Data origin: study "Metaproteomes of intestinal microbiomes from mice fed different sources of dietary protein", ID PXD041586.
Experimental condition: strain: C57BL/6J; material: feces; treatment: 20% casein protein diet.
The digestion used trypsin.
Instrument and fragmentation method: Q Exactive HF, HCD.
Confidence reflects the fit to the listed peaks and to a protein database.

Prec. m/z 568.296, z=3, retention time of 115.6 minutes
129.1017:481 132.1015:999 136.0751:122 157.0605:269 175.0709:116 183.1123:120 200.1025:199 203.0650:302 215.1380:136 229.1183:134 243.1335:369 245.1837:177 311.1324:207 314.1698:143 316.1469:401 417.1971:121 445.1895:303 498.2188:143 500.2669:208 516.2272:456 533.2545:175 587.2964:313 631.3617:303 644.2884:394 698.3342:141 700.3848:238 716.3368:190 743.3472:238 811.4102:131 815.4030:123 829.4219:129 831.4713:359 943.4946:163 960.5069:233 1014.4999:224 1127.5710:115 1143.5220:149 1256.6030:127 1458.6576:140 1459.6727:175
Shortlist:
#1 SDLEAQVESLKEELL	weak, 50%
#2 SDLEAQVESLKEELI	weak, 50%
Neutral mass: 1701.866 Da
Peak annotations, taking the likeliest candidate: y1 132.1015; y2 245.1837; y5 631.3617; y7 831.4713; y8 960.5069; b2 203.0650; b3 316.1469; b4 445.1895; b5 516.2272; b6 644.2884; b7 743.3472; y8-NH3 943.4946; b5-H2O 498.2188; a2 175.0709; a4 417.1971; int. AQ 200.1025; int. LE-CO 215.1380; int. DL 229.1183; int. LE 243.1335; int. LEA 314.1698; int. LKEE 500.2669